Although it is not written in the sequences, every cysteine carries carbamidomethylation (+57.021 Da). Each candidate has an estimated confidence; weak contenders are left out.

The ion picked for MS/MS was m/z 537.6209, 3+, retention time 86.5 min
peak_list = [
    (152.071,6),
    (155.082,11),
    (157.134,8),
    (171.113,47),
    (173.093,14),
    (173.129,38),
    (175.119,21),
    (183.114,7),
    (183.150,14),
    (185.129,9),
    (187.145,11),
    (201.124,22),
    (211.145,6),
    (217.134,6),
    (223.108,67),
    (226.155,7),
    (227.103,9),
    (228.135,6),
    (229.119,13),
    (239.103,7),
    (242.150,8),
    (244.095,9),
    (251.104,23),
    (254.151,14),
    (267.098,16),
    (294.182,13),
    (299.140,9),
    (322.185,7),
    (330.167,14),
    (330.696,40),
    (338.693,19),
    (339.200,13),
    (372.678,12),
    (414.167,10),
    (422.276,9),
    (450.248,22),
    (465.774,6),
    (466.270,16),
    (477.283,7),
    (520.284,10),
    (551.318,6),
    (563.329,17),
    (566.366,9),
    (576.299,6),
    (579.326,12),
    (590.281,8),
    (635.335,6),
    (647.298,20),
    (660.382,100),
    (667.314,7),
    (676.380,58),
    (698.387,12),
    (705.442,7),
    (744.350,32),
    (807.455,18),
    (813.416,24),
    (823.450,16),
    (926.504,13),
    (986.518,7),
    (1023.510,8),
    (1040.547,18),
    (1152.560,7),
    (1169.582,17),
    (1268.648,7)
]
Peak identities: y2 (294.182), y3 (422.276), y4 (551.318), y5 (698.387), y6 (813.416), y7 (926.504), y8 (1040.547), y9 (1169.582), y10 (1268.648), b2 (171.113), b3 (242.150), y8-17 (1023.510), y9-17 (1152.560), y9-18^2 (576.299)
Rank 1: GLATVENLDFEKFK, confident, 99%
Modifications: none; Formula: C74H115N17O23; Theoretical neutral mass: 1609.8352 Da; Backbone bonds with an ion: 11 of 13; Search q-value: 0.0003; Source protein: Transferrin (692564, O97158); Residues: 656-669; Taxon: Bombyx mori

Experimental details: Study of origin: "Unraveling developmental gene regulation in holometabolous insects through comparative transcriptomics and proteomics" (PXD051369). Species of origin: Bombyx mori. The protease here was trypsin. MS instrument: Orbitrap Exploris 480 | fragmentation: HCD.